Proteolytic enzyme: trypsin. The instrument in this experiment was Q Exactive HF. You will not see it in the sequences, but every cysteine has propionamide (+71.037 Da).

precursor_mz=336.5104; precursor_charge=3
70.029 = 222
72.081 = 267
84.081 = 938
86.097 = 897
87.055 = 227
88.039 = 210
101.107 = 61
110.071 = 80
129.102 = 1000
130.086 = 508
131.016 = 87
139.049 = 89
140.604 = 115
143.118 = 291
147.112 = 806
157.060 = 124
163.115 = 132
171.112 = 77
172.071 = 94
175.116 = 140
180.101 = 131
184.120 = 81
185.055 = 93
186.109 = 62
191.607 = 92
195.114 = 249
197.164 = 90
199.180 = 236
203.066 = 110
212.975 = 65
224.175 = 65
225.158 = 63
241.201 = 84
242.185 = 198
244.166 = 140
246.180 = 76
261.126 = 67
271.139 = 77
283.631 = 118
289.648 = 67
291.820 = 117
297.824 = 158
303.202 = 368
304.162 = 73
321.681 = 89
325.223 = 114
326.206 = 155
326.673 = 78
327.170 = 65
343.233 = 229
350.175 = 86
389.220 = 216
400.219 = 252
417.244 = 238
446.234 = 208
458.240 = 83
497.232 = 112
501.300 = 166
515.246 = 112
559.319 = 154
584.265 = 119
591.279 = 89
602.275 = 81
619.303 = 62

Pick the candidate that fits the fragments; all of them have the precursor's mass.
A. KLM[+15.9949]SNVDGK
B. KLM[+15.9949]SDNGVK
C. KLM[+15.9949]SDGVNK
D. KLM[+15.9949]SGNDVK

(B)

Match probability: 99%
Peaks accounted for: 72.081: V immonium | 84.081: K-NH3 immonium | 86.097: L/I immonium | 87.055: N immonium | 88.039: D immonium | 101.107: a1 | 129.102: y1-H2O | 130.086: y1-NH3 | 147.112: y1 | 186.109: b3-H2O++ | 195.114: b3++ | 224.175: b2-H2O | 225.158: b2-NH3 | 242.185: b2 | 246.180: y2 | 271.139: int NGV | 303.202: y3 | 325.223: b3-CH4SO | 389.220: b3 | 400.219: y4-NH3 | 417.244: y4 | 458.240: b4-H2O | 515.246: y5-NH3 | 591.279: b5 | 602.275: y6-NH3 | 619.303: y6